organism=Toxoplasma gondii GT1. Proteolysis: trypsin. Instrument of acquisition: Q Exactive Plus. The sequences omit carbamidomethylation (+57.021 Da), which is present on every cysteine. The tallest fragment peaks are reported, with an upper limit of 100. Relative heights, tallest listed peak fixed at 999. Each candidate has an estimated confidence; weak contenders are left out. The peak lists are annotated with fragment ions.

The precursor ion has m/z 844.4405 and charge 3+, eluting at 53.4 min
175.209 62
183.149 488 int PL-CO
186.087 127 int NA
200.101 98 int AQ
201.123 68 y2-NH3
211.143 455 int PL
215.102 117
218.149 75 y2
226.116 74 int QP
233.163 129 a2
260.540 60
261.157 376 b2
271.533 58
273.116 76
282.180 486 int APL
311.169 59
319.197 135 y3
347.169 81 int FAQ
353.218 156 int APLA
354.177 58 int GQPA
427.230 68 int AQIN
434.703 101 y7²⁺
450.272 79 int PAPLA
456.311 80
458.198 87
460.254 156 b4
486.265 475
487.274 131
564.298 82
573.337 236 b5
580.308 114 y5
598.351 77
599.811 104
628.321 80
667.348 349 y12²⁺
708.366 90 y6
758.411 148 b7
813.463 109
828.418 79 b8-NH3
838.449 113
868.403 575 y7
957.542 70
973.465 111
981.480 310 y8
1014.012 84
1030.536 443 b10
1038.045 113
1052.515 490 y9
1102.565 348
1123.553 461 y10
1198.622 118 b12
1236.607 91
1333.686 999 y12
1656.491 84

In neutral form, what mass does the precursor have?
The neutral mass is 2530.300 Da, from (m/z − 1.00728) × 3.

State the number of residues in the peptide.
24 residues.

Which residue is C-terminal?
K (lysine).

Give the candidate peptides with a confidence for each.
LFAQINASGQPAPLAALCQNFTAK
ID confidence: firm